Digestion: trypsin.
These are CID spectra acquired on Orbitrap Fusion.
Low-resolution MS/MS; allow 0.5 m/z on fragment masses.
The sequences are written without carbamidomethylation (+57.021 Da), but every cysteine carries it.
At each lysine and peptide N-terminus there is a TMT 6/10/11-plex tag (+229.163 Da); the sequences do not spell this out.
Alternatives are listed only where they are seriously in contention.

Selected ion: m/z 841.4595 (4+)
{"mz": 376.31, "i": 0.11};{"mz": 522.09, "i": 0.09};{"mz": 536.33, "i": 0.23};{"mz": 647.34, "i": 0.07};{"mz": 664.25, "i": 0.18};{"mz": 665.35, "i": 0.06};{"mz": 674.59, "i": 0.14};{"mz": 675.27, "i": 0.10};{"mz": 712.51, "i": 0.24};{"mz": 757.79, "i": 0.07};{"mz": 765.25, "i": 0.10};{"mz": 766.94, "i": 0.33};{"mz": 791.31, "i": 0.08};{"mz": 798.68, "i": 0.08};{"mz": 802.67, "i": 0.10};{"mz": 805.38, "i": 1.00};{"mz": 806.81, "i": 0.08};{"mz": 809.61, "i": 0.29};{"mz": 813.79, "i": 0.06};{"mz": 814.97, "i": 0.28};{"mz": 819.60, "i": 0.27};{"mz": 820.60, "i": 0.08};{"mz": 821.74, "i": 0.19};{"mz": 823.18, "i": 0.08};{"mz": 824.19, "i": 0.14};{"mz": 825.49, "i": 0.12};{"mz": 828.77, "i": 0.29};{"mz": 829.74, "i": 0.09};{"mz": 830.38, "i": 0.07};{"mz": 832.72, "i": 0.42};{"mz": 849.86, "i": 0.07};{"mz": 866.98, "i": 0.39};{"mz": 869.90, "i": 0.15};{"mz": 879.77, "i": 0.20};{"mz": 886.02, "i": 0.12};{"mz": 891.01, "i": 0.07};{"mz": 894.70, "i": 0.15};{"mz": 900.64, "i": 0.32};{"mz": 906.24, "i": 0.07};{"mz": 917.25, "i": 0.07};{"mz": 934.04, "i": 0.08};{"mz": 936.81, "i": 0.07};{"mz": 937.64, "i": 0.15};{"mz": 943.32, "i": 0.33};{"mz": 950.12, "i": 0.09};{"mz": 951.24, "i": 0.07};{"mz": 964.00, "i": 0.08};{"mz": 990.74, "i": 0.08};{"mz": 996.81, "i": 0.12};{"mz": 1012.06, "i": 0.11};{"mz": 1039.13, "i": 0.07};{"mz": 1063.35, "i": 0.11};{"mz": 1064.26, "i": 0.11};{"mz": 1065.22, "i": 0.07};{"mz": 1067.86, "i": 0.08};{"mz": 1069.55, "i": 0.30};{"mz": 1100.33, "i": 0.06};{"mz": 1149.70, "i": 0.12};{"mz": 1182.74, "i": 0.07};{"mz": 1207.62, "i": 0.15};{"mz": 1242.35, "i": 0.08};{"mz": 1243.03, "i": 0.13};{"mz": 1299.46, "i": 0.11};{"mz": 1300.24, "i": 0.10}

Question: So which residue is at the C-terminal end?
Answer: Lysine, i.e. K.

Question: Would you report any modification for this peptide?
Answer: Modifications to report: none.

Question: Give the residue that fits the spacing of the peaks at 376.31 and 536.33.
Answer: Measured gap 160.02 versus residue mass 160.03: a match to cysteine (C) with carbamidomethylation.

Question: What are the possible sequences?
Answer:
1. EYKYPEKLPGELYDANTQCK (confident, 99%)

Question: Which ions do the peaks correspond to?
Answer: y1+ (376.31), b4++ (522.09), y2+ (536.33), y3+ (664.25), y3+ isotope (665.35), b13+++ (766.94), b14+++ (805.38), b16+++ (866.98), y13++ or b8++ (869.90), b3+ or y5+ (879.77), b17+++ (900.64), b18+++ (943.32), b11++ (1012.06), y14-H2O++ (1039.13), b13++ (1149.70), b14++ (1207.62), b15++ or y17++ (1243.03)